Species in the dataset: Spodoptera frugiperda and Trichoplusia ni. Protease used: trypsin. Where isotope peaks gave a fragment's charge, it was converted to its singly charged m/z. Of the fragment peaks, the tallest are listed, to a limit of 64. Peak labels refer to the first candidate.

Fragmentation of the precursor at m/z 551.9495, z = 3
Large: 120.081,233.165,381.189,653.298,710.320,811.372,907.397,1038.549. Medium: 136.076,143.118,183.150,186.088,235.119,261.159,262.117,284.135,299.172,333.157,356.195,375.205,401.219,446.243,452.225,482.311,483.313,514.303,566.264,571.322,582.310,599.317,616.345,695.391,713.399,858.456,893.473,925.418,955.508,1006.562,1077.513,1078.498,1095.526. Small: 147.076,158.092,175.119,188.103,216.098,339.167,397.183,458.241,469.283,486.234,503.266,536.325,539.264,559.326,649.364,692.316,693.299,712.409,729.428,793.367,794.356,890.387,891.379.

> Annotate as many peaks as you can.
immonium F 120.081, y1 147.076, internal NA-CO 158.092, internal NA 186.088, internal NT-CO 188.103, internal NT 216.098, a2 233.165, internal PH 235.119, b2 261.159, internal FN 262.117, y2 284.135, internal NAL 299.172, internal FNA 333.157, internal NALG 356.195, b3 375.205, y3 381.189, y8-H2O²⁺ 397.183, b4 446.243, y4 452.225, y11-H2O²⁺ 539.264, b5 559.326, y5 566.264, b6-NH3 599.317, b6 616.345, y6 653.298, y7-H2O 692.316, y7-NH3 693.299, y7 710.320, b7-NH3 712.409, b7 729.428, y8-H2O 793.367, y8-NH3 794.356, y8 811.372, y9-H2O 907.397, y9 925.418, y11-H2O 1077.513, y11-NH3 1078.498, y11 1095.526

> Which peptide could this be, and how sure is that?
LFNALGINTGSNAPHQ
Probability correct: 99%
Alternatives: none

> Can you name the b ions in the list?
b2, b3, b4, b5, b6 and b7.